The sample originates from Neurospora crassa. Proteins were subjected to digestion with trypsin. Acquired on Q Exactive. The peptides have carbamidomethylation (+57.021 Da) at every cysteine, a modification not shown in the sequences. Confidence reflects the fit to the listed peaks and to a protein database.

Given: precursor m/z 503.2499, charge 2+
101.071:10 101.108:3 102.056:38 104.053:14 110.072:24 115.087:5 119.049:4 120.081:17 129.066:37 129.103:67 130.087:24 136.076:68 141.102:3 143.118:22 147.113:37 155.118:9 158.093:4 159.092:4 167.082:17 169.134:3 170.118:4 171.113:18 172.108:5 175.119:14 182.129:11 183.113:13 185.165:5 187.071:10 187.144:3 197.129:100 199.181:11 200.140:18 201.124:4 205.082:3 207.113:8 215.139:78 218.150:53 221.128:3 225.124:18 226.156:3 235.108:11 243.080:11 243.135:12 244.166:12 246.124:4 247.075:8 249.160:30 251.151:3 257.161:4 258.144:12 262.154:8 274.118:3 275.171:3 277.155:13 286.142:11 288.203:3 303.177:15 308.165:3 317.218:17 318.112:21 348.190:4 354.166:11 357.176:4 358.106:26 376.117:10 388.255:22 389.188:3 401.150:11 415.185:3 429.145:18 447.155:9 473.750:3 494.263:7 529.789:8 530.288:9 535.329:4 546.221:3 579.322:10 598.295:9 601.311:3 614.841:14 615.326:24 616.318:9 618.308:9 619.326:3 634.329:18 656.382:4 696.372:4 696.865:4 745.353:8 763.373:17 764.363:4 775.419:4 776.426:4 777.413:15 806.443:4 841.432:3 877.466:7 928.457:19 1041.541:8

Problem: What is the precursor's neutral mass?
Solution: 1004.485 Da, found by subtracting 1.00728 from the m/z and multiplying the difference by 2.

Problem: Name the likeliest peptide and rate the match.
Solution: EIEMDAVAK - almost certain, 99%

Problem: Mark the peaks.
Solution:
101.11,imm. K
102.06,a1
104.05,imm. M
129.10,y1-H2O
130.09,y1-NH3
147.11,y1
200.14,y2-H2O
201.12,y2-NH3
215.14,a2
218.15,y2
225.12,b2-H2O
243.14,b2
286.14,internal DAV
317.22,y3
318.11,internal MDA
354.17,b3-H2O
357.18,internal DAVA
358.11,internal EMD-H2O
376.12,internal EMD
388.26,y4
447.16,internal EMDA
616.32,y6-H2O
634.33,y6
745.35,y7-H2O
763.37,y7

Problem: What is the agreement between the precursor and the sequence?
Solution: That is an error of +0.4 ppm, since the calculated m/z is 503.2497.

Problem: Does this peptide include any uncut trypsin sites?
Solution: No missed cleavages.

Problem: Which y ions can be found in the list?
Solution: y1, y2, y3, y4, y6 and y7.